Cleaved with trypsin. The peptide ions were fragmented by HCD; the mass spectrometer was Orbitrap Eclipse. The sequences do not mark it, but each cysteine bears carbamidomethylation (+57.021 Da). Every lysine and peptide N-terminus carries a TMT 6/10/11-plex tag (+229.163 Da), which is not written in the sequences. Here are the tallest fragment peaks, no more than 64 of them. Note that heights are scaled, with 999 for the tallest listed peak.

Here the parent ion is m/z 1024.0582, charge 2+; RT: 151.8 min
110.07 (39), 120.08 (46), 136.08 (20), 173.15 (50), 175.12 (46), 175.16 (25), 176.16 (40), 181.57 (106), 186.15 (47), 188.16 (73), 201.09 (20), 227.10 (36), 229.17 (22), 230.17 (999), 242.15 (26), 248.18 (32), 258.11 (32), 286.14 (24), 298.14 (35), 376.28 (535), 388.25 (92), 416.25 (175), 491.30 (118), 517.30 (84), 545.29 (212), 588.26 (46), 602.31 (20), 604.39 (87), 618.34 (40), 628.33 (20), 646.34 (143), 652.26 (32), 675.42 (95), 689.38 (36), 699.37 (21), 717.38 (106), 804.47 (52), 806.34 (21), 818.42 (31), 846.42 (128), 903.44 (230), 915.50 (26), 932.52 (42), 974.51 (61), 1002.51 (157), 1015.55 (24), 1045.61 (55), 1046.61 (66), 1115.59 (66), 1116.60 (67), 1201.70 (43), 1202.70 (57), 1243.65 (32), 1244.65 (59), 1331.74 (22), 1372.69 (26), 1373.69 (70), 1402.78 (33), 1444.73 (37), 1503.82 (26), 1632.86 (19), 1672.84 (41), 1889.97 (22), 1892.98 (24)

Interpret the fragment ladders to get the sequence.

From precursor m/z 1024.0582 and charge 2+, the neutral mass comes to 2046.102 Da.

y-ion series, C-terminus onward, starting at 19.018 (water plus a proton):
y1 376.28: +357.26 = K(+229.16)
y2 491.30: +115.02 = D
y3 604.39: +113.09 = L/I
y4 675.42: +71.03 = A
y5 804.47: +129.05 = E
y6 932.52: +128.05 = Q
y7 1045.61: +113.09 = L/I
y 1201.70: +156.09 = tentatively R, or G + V, order unknown
How far from the last y ion to MH+? 845.41 = a stretch that the mass alone does not identify

b ions, from the N-terminus, starting at a proton (1.007):
b1 416.25: +415.24 = W with the terminal +229.16
b2 545.29: +129.04 = E
b3 646.34: +101.05 = T
b4 717.38: +71.04 = A
b5 846.42: +129.04 = E
b6 903.44: +57.02 = G
b7 1002.51: +99.07 = V
b8 1115.59: +113.08 = L/I
b9 1243.65: +128.06 = Q
b10 1372.69: +129.04 = E

So the match is WETAEGVLQEALDK, and its mass works out to 2046.104 Da. The mass differences alone cannot distinguish L from I.

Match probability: 0.99
Annotation:
m/z 230.17: intact tag
m/z 376.28: y1
m/z 903.44: b6
m/z 545.29: b2
m/z 416.25: b1
m/z 1002.51: b7
m/z 646.34: b3
m/z 846.42: b5
m/z 491.30: y2
m/z 717.38: b4
m/z 675.42: y4
m/z 388.25: a1
m/z 604.39: y3
m/z 517.30: a2
m/z 1116.60: b8 isotope
m/z 1046.61: y7 isotope
m/z 1115.59: b8
m/z 974.51: a7
m/z 1202.70: y9 isotope
m/z 1045.61: y7
m/z 804.47: y5
m/z 1201.70: y9
m/z 932.52: y6
m/z 618.34: a3
m/z 689.38: a4
m/z 258.11: internal-QE
m/z 1243.65: b9
m/z 818.42: a5
m/z 242.15: internal-LQ
m/z 1372.69: b10
m/z 915.50: y6-17
m/z 1015.55: precursor-17^2
m/z 286.14: internal-EGV
m/z 699.37: b4-18
m/z 201.09: internal-AE
m/z 628.33: b3-18